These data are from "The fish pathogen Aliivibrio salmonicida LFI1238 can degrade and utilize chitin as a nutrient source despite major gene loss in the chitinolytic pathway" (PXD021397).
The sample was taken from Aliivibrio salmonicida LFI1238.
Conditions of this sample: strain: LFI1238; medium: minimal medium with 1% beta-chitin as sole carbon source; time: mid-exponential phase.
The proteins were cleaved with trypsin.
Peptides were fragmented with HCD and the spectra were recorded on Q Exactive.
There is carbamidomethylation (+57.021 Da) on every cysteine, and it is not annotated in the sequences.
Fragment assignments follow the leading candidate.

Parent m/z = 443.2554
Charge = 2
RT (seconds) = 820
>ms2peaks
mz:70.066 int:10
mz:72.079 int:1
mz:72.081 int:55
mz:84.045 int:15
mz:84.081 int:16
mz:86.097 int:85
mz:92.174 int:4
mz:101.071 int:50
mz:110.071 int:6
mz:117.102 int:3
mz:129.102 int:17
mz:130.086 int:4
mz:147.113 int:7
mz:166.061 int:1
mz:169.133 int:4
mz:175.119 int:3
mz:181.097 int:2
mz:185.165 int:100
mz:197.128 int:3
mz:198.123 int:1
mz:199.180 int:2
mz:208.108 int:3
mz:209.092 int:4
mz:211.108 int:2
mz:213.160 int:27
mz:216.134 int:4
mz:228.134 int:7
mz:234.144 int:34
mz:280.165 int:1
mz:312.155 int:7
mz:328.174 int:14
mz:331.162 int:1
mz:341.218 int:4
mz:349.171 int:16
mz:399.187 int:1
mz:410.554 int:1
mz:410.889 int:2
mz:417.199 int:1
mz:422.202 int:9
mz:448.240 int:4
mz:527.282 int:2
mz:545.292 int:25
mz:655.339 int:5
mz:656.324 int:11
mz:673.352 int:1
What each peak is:
70.066,imm(P)
72.081,imm(V)
84.045,imm(Q-NH3)
84.081,imm(K-NH3)
86.097,imm(L/I)
101.071,imm(Q)
129.102,y1-H2O
130.086,y1-NH3
147.113,y1
169.133,internal PV-CO
185.165,a2
197.128,internal PV
213.160,b2
216.134,y2-H2O
228.134,internal VQ
234.144,y2
312.155,internal PVD
328.174,y6-H2O++
331.162,y3-H2O
341.218,b3
349.171,y3
399.187,internal PVDS
448.240,y4
527.282,y5-H2O
545.292,y5
655.339,y6-H2O
656.324,y6-NH3
673.352,y6
Ranking: {"LVQPVDSK": 0.99}
Theoretical neutral mass: 884.4967 Da; Error: -0.5 ppm; Intensity explained: 92%; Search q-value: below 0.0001; Organism: Aliivibrio salmonicida; Residues whose order the peaks leave open: L1-V2